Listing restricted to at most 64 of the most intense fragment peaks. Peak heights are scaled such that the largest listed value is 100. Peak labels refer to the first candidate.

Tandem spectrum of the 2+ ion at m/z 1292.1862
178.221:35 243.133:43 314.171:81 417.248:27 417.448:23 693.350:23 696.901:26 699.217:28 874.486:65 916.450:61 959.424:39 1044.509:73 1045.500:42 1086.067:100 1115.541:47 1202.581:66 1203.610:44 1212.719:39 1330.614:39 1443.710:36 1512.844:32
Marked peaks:
- 874.486: y8
- 1212.719: y11
- 1512.844: y13
- 1086.067: y19 2+
- 243.133: b2
- 314.171: b3
Putative IDs:
1) LEAVPLEFGDYHPLKPITVTESK, fairly confident
PTMs: none | Elemental formula: C120H187N27O36 | Monoisotopic mass: 2582.3632 Da | Precursor error: -2.1 ppm | Backbone bonds with an ion: 6 of 22 | Species: Homo sapiens | Neutral mass: 2582.358 Da | Order not shown by the fragments: L1-E2, P5-D10, Y11-H12, P13-K15, P16-K23

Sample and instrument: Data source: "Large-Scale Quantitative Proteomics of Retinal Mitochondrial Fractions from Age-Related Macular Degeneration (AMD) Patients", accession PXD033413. Species: Homo sapiens. Experimental condition: material: retinal pigment epithelium, organelle-enriched fraction; clinical group: early AMD (Minnesota Grading System stage 2). Peptides were generated by digestion with trypsin. The data come from Orbitrap Fusion Lumos.